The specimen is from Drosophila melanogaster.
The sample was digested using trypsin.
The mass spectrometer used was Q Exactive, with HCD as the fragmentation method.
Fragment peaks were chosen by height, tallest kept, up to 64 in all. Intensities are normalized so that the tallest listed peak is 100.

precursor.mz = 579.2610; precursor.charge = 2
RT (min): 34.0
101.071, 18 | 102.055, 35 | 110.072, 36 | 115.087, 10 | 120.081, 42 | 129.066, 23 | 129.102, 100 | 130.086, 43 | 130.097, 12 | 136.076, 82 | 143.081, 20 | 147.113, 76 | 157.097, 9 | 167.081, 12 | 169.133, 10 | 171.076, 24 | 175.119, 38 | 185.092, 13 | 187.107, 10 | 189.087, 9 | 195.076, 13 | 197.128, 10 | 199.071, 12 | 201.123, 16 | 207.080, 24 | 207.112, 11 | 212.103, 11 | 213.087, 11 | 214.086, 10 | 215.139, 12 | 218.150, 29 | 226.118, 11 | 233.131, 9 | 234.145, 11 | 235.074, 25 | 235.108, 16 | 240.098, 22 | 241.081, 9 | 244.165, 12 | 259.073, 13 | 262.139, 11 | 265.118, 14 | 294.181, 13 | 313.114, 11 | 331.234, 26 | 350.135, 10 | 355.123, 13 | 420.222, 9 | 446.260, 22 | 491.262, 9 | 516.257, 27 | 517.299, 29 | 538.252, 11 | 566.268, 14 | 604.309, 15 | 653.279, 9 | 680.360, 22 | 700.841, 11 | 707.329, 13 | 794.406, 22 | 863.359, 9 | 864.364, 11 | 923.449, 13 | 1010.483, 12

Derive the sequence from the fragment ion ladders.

The neutral mass of the precursor (m/z 579.2610, 2+) is 1156.507 Da.

y ladder, read from the C-terminal end, beginning with water plus a proton (19.018):
y1 147.113: +128.095 = K
y2 218.150: +71.037 = A
y3 331.234: +113.084 = L/I
y4 446.260: +115.026 = D
y5 517.299: +71.039 = A
y6 680.360: +163.061 = Y
y7 794.406: +114.046 = N
y8 923.449: +129.043 = E
y9 1010.483: +87.034 = S
Last y -> MH+ (whole peptide): 147.03 = M(+15.99)

The sequence assigned to this spectrum is M[+15.9949]SENYADLAK, and its computed mass is 1156.507 Da. The steps do not tell L from I, so the letters chosen there are not shown by the ladders.

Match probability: 0.99
Ion assignments: 102.055 imm E; 129.102 y1-H2O; 130.086 y1-NH3; 136.076 imm Y; 147.113 y1; 171.076 b2-CH4SO; 201.123 y2-NH3; 207.080 a2; 218.150 y2; 235.074 b2; 331.234 y3; 350.135 internal-YAD; 446.260 y4; 517.299 y5; 680.360 y6; 794.406 y7; 923.449 y8; 1010.483 y9